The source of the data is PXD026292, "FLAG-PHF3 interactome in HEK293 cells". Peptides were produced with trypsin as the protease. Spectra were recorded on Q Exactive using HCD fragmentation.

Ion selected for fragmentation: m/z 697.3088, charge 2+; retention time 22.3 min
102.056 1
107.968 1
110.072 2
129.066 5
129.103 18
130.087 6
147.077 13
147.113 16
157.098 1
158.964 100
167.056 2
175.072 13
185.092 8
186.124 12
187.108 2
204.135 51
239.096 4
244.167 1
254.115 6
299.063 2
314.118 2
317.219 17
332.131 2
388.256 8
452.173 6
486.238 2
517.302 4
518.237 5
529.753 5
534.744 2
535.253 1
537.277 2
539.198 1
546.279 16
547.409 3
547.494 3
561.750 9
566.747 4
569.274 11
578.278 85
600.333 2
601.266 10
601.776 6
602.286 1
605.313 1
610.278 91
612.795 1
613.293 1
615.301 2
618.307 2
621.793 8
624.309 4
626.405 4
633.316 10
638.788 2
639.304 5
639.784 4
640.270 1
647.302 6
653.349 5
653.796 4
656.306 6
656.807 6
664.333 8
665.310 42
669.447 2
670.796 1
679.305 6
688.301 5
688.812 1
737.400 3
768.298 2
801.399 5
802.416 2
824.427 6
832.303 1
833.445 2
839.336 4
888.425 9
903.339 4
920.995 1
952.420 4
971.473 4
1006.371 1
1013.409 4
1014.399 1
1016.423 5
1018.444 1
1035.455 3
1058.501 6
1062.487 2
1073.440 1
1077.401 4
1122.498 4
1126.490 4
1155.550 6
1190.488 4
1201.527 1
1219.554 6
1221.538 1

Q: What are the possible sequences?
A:
#1 SSPSM[Oxidation]SHM[Oxidation]EALGK: 99%

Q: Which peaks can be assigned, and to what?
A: 102.056 immonium E, 110.072 immonium H, 129.103 y1-H2O+, 130.087 y1-NH3+, 147.077 a2+, 147.113 y1+, 175.072 b2+, 186.124 y2-H2O+, 187.108 y2-NH3+, 204.135 y2+, 254.115 b3-H2O+, 314.118 int(PSM[Oxidation]-H2O), 317.219 y3+, 332.131 int(PSM[Oxidation]), 388.256 y4+, 486.238 y9-CH4SO++, 517.302 y5+, 518.237 y9++, 529.753 y10-CH4SO++, 539.198 b10++, 561.750 y10++, 578.278 y11-CH4SO++, 600.333 y6-CH4SO+, 601.266 y11-H2O++, 610.278 y11++, 621.793 y12-CH4SO++, 647.302 y6-NH3+, 653.796 y12++, 664.333 y6+, 665.310 prec-CH4SO++, 688.301 prec-H2O++, 737.400 y7-CH4SO+, 801.399 y7+, 824.427 y8-CH4SO+, 888.425 y8+, 1006.371 b9+, 1013.409 b10-CH4SO+, 1018.444 y9-NH3+, 1035.455 y9+, 1058.501 y10-CH4SO+, 1077.401 b10+, 1122.498 y10+, 1126.490 b11-CH4SO+, 1155.550 y11-CH4SO+, 1190.488 b11+, 1201.527 y11-H2O+, 1219.554 y11+

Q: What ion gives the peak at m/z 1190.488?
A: m/z 1190.488 = b11+; the first 11 residues (SSPSMSHMEAL), charge 1+.